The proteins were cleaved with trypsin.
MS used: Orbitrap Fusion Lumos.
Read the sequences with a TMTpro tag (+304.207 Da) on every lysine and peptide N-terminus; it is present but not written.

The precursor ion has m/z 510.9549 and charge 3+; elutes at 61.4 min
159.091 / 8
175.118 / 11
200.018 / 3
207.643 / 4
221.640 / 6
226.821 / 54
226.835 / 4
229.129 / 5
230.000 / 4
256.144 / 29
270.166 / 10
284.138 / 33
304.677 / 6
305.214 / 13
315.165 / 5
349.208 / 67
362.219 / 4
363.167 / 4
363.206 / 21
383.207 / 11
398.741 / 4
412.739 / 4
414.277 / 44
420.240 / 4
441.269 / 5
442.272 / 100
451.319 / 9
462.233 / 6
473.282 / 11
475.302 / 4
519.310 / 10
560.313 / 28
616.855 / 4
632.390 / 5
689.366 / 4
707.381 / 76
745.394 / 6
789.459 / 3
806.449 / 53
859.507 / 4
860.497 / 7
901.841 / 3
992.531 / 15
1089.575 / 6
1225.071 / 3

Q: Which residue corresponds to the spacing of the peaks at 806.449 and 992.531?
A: The two peaks differ by 186.082; this matches tryptophan (W), residue mass 186.079.

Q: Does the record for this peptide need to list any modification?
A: Negative.

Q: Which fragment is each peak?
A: 175.118 is y1, 473.282 is y5, 560.313 is y6, 707.381 is y7, 806.449 is y8, 992.531 is y9, 1089.575 is y10, 442.272 is b1, 221.640 is b1++, 270.166 is b2++, 363.206 is b3++, 412.739 is b4++, 229.129 is y2-NH3, 689.366 is y7-H2O, 414.277 is a1, 256.144 is internal PW-CO, 284.138 is internal PW, 315.165 is internal SGAV, 363.167 is internal FSGA, 383.207 is internal PWV, 159.091 is imm W, 305.214 is cleaved tag

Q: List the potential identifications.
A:
1) HPWVFSGAVAR (99%)

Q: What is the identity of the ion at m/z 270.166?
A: The peak at m/z 270.166 belongs to b2++, i.e. the first 2 residues (HP), charge 2+.